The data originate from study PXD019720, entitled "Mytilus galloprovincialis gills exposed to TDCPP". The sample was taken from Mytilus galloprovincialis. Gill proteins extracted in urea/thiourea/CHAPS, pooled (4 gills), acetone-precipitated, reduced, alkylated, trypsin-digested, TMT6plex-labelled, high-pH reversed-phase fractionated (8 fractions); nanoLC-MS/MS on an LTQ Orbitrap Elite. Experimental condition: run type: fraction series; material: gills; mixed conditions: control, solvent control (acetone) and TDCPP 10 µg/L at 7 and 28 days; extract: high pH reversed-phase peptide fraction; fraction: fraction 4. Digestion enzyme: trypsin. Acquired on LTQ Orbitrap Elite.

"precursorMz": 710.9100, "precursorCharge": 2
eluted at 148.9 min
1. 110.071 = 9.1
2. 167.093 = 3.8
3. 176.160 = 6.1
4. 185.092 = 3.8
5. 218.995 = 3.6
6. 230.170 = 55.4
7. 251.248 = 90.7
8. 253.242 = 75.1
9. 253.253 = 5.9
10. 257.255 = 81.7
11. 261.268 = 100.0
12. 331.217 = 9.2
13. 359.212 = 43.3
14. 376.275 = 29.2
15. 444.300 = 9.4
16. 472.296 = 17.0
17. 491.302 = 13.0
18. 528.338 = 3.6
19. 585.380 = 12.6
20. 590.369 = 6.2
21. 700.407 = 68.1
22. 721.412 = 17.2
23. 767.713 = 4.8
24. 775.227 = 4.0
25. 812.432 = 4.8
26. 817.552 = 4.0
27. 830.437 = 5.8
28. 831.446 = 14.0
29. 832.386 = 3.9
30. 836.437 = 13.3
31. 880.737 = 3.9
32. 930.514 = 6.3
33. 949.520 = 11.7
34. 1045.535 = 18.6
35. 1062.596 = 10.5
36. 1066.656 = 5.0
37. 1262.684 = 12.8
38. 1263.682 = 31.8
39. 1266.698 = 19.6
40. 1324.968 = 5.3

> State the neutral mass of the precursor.
First m/z − 1.00728, then × 2: 1419.805 Da.

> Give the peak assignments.
- 376.275: y1 +K[TMT6plex]
- 491.302: y2 +D
- 590.369: y3 +V
- 721.412: y4 +M
- 836.437: y5 +D
- 949.520: y6 +I
- 1062.596: y7 +I
- 359.212: b1 +[TMT6plex]-E
- 472.296: b2 +I
- 585.380: b3 +I
- 700.407: b4 +D
- 831.446: b5 +M
- 930.514: b6 +V
- 1045.535: b7 +D
- 331.217: a1
- 444.300: a2
- 230.170: tag ion

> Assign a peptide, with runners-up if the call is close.
#1 [TMT6plex]-EIIDMVDK[TMT6plex] (99%)

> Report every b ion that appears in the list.
b1, b2, b3, b4, b5, b6 and b7.

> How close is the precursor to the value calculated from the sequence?
The calculated m/z equals 710.9097; accordingly, the error equals +0.4 ppm.

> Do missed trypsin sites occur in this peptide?
No.

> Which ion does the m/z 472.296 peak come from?
Peak at m/z 472.296, assigned b2: the first 2 residues (EI), charge 1+.